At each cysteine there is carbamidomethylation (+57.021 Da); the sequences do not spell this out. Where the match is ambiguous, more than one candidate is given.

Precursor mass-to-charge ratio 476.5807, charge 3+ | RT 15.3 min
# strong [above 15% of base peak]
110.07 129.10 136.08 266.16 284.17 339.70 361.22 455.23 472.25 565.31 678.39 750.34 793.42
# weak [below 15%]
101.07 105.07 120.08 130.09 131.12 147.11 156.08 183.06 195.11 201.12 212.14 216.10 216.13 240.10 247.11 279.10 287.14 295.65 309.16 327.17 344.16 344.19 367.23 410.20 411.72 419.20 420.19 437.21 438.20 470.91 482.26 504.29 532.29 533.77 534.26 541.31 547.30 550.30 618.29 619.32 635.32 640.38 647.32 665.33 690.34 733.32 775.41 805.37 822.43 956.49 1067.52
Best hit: KSQQYDLN[Ammonia-loss]ALHK
Probability correct: 0.70
Also possible: another sequence or form, probability 0.30
Measured neutral mass: 1426.720 Da
Explained peaks: 147.11 y1 | 284.17 y2 | 565.31 y5 | 678.39 y6 | 339.70 y6 2+ | 793.42 y7 | 956.49 y8 | 216.13 b2 | 344.19 b3 | 472.25 b4 | 635.32 b5 | 750.34 b6 | 129.10 y1-H2O | 130.09 y1-NH3 | 266.16 y2-H2O | 775.41 y7-H2O | 1067.52 y9-NH3 | 533.77 y9-H2O 2+ | 534.26 y9-NH3 2+ | 327.17 b3-NH3 | 455.23 b4-NH3 | 618.29 b5-NH3 | 309.16 b5-H2O 2+ | 733.32 b6-NH3 | 470.91 prec-NH3 3+ | 216.10 internal-SQ | 279.10 internal-YD | 344.16 internal-SQQ | 419.20 internal-N[Ammonia-loss]ALH | 420.19 internal-QQY | 101.07 immonium Q | 110.07 immonium H | 136.08 immonium Y

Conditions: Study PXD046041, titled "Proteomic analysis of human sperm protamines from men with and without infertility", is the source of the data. The sample is from Homo sapiens. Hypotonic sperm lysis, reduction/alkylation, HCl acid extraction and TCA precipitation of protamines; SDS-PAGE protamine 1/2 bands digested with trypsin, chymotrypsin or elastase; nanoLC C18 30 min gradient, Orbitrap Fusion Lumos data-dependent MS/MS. Sample details: material: sperm; extract: acid-extracted protamines, gel bands of protamine 1 and 2. Digest: trypsin. Spectrometer: Orbitrap Fusion Lumos.